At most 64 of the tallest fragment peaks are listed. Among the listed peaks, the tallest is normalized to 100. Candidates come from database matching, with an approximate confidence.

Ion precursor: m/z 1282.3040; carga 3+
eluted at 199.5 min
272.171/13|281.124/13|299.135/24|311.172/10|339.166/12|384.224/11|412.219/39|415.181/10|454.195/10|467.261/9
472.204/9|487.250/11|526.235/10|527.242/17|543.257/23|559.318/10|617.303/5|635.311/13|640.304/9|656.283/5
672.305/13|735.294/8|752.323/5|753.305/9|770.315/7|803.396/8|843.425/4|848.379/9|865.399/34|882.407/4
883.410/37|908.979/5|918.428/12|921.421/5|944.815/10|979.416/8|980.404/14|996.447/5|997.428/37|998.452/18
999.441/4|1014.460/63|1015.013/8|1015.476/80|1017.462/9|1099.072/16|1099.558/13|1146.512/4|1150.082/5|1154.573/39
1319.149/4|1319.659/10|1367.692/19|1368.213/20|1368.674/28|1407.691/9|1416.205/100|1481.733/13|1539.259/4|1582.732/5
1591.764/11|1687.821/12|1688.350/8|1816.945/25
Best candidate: ENLDPSNLMPPPNQTPAPDQPFALSTVREESSIPR (probable, 90%)
Molecular formula: C166H262N46O57S | Theoretical neutral mass: 3843.8738 Da | Cleavages seen: 13 of 34 | Taxon: Homo sapiens | Stretches of unproven order: E1-D4, P5-S6, P12-T15, P16-A17, P18-D19, Q20-V27, R28-E30, S31-I33, P34-R35
Fragment assignments: {"272.171": "y2+", "559.318": "y5+", "487.250": "y8++", "1816.945": "y16+", "908.979": "y16++", "1015.013": "y18++", "1099.072": "y20++", "1319.149": "y24++", "1367.692": "y25++", "1416.205": "y26++", "1481.733": "y27++", "472.204": "b4+", "656.283": "b6+", "770.315": "b7+", "883.410": "b8+", "1014.460": "b9+", "1407.691": "y26-NH3++", "339.166": "b3-H2O+", "454.195": "b4-H2O+", "752.323": "b7-H2O+", "753.305": "b7-NH3+", "865.399": "b8-H2O+", "996.447": "b9-H2O+", "997.428": "b9-NH3+", "281.124": "internal PSN-H2O", "299.135": "internal PSN", "412.219": "internal PSNL", "543.257": "internal PSNLM", "635.311": "internal PPPNQT", "640.304": "internal PSNLMP", "1319.659": "y24++ isotope"}

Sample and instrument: Source species: Homo sapiens. The protease here was trypsin. Fragmentation was done with HCD.